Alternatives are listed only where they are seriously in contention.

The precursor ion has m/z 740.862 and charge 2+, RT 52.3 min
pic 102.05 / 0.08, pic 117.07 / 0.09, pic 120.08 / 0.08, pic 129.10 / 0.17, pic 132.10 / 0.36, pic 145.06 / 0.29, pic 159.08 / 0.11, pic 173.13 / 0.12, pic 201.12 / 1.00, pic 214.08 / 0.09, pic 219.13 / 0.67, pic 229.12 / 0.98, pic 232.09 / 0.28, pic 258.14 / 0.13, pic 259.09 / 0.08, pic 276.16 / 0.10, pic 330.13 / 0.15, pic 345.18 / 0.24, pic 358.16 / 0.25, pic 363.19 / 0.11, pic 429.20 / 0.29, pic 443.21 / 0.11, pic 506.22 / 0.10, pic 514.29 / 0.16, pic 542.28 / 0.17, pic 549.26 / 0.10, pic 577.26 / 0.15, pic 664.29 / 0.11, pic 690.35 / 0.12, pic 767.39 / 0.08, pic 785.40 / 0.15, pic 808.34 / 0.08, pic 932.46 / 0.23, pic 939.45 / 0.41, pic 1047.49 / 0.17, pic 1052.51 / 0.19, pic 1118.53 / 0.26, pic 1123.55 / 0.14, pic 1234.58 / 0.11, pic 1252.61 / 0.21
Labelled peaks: 102.05 (imm E), 117.07 (int(SG-CO)), 120.08 (imm F), 132.10 (y_1), 145.06 (int(SG)), 159.08 (int(AS)), 201.12 (a_2), 214.08 (int(SGS-H2O)), 219.13 (y_2), 229.12 (b_2), 232.09 (int(SGS)), 258.14 (y_3-H2O), 259.09 (int(EE)), 276.16 (y_3), 330.13 (int(EEA)), 345.18 (y_4-H2O), 358.16 (b_3), 363.19 (y_4), 429.20 (b_4), 443.21 (int(EEAL)), 506.22 (int(KDFN[+0.9840])), 514.29 (a_5), 542.28 (b_5), 549.26 (y_6), 767.39 (b_7-H2O), 785.40 (b_7), 932.46 (b_8), 939.45 (y_9), 1047.49 (b_9), 1118.53 (b_10), 1123.55 (y_11), 1234.58 (y_12-H2O), 1252.61 (y_12)
Leading candidate: VEEALKDFN[+0.9840]ASGSL - 99%
Mods: deamidation on N9; Monoisotopic mass: 1479.7093 Da; Bonds covered: 11 of 13; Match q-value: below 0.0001; Protein match: Fructose-bisphosphate aldolase (SMACR_08213, A0A8S8ZDL3); Species: Sordaria macrospora; Order not shown by the fragments: V1-E2, K6-D7

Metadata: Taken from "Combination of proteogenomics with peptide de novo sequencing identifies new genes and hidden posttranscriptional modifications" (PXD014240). The sample analysed here came from Sordaria macrospora. The sample: strain: R19027 (wild type); genotype: wild type; genome: PRJNA391581; material: mycelium; time: 7 days; medium: BMM liquid medium; method: trypsin digestion, pH 8. Proteins were subjected to digestion with trypsin.